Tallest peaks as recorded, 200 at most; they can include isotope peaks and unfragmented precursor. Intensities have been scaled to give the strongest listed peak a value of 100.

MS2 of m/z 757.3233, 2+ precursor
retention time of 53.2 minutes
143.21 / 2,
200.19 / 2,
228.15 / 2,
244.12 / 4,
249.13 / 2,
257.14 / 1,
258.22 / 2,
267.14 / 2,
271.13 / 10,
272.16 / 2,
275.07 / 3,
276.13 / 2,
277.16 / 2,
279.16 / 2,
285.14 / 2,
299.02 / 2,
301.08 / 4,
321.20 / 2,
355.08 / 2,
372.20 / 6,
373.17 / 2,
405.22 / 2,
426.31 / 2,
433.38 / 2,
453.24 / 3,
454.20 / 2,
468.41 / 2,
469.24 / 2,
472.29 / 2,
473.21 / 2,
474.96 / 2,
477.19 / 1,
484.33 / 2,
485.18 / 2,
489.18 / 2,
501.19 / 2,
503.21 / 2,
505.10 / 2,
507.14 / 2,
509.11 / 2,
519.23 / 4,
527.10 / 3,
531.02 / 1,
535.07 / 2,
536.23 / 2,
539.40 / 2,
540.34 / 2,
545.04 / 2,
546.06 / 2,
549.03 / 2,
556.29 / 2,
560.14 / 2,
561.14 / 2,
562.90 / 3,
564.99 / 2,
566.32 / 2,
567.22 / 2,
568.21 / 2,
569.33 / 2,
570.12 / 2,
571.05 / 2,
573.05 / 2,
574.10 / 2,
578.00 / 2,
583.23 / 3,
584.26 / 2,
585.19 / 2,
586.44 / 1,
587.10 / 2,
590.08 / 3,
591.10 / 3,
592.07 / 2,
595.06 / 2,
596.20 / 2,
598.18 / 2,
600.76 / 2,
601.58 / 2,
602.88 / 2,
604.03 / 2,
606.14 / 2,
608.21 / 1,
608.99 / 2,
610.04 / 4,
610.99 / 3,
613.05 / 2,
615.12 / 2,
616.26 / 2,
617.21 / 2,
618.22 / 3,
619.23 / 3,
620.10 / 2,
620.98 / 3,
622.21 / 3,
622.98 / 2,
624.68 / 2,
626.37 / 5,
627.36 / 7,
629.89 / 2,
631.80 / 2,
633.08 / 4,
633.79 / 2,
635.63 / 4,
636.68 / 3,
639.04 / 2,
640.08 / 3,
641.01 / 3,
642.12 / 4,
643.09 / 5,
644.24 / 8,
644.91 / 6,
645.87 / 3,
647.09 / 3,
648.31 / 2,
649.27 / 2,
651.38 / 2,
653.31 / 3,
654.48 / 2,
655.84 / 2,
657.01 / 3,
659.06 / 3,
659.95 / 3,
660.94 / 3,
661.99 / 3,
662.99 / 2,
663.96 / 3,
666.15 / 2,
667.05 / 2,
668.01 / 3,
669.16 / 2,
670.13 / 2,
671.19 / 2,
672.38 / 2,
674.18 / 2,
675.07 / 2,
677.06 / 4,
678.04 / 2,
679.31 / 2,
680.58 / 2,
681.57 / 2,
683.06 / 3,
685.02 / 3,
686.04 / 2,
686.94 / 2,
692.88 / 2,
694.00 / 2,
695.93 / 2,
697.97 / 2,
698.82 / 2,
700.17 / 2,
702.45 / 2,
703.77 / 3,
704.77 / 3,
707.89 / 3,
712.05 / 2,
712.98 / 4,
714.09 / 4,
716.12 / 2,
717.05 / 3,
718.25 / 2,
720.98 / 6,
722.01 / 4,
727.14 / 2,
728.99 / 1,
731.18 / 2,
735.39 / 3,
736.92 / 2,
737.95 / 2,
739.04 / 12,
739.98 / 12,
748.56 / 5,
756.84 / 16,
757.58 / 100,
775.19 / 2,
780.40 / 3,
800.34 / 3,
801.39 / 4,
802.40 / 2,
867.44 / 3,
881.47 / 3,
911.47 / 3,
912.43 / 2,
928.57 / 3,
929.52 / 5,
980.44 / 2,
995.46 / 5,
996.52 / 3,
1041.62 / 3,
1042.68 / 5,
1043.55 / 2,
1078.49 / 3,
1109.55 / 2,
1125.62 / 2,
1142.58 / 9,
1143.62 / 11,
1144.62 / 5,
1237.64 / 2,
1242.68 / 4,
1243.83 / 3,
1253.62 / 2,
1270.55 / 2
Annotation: 780.40 [y(6)] | 881.47 [y(7)] | 995.46 [y(8)] | 1142.58 [y(9)] | 1270.55 [y(10)] | 244.12 [b(3)] | 748.56 [precursor-18(2+)] | 996.52 [y(8) isotope]
Peptide call: SGVQM(+15.99)NTNFFHES
How sure: 99%
Formula: C64H92N18O23S
Calculated mass: 1512.6303 Da
Error: +1.1 ppm
Matched intensity: 5%
Backbone bonds with an ion: 5 of 12
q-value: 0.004
Observed mass: 1512.632 Da

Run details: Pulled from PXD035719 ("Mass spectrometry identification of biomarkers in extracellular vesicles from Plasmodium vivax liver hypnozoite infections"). Digestion protease: trypsin. Setup: Orbitrap Fusion Lumos, HCD. Fragment tolerance: 0.5 m/z.